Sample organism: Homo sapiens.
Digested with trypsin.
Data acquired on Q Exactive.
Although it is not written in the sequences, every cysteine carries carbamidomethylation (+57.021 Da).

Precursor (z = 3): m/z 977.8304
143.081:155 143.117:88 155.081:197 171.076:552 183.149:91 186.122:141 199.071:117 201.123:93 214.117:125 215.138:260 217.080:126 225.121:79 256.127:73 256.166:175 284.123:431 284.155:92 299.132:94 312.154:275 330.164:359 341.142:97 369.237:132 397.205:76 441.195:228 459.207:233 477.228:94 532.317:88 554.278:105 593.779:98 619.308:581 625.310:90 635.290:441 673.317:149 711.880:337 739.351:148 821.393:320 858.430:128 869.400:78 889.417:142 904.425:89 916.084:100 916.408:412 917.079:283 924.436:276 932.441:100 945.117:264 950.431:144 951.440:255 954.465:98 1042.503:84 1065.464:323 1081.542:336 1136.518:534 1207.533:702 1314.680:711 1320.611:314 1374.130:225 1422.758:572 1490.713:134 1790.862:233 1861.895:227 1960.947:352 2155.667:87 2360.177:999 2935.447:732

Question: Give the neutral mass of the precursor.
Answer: It comes to 2930.469 Da, via (m/z − 1.00728) × 3.

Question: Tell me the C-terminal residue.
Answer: That is arginine (R).

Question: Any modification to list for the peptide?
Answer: Yes, list deamidation on N12.

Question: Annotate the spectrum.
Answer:
2360.177	y24
1207.533	y12
635.290	y6
330.164	b3
1960.947	y20
1065.464	y10
821.393	y8
1320.611	y13
312.154	b3-H2O
215.138	a2
459.207	b4
1790.862	y18
441.195	b4-H2O
1861.895	y19
256.166	int(LAA)
143.081	int(AA)
950.431	y9
186.122	int(GK)
1490.713	y15
858.430	b8
217.080	int(SE)
199.071	int(SE-H2O)
554.278	b5-H2O
954.465	b9-NH3
477.228	y4
201.123	int(LS)
625.310	b6-H2O
225.121	b2-H2O

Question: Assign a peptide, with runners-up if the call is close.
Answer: ELSEIAQSIVAN(+0.98)GKGILAADESVGTMGNR
Confidence: 95%

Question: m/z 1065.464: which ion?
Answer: That peak, m/z 1065.464, is y10: the last 10 residues (DESVGTMGNR), charge 1+.

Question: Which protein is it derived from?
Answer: Fructose-bisphosphate aldolase B (ALDOB, P05062), residues 15 to 43.

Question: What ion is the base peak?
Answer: The ion y24 accounts for m/z 2360.177: the last 24 residues (AQSIVANGKGILAADESVGTMGNR), charge 1+.

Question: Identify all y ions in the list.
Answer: y4, y6, y8, y9, y10, y12, y13, y15, y18, y19, y20 and y24.